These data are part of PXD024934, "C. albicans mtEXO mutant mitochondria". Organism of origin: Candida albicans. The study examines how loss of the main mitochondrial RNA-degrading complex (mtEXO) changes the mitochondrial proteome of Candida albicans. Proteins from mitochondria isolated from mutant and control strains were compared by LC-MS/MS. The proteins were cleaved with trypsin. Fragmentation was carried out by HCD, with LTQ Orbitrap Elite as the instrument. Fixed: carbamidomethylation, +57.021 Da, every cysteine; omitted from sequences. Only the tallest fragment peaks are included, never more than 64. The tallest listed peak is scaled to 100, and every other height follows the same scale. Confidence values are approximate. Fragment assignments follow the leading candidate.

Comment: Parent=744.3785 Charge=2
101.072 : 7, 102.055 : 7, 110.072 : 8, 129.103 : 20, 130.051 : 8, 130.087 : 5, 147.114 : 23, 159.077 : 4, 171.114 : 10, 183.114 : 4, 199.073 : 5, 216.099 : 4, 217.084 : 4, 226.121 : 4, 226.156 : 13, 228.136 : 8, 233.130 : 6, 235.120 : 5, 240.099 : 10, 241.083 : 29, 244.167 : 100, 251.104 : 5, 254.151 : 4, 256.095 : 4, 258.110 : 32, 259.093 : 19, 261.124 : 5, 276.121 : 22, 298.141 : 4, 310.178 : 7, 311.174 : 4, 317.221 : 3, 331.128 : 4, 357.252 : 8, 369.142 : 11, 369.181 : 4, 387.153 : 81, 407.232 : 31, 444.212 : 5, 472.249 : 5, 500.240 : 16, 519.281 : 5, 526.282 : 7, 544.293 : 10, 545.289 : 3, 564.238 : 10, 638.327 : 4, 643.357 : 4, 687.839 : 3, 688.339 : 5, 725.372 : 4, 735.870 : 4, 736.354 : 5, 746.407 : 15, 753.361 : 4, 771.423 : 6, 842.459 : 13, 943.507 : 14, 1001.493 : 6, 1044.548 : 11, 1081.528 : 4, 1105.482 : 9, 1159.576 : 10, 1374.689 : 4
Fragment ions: y1 147.114, y2 310.178, y3 407.232, y4 544.293, y5 643.357, y6 771.423, y7 842.459, y8 943.507, y8 2+ 472.249, y9 1044.548, y10 1159.576, y13 1374.689, y13 2+ 687.839, b2 171.114, b3 228.136, b5 444.212, b11 1081.528, y1-H2O 129.103, y1-NH3 130.087, y4-H2O 526.282, b4-H2O 311.174, precursor-NH3 2+ 735.870, GGT internal 216.099, GGTD internal 331.128, imm(Q) 101.072, imm(H) 110.072, y13 2+ M+1 688.339
Best match: LGGTDTTAQVHPYK (high, 99%)
Molecular formula: C65H102N18O22
Calculated mass: 1486.7416 Da
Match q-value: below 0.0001
Taxon: Candida albicans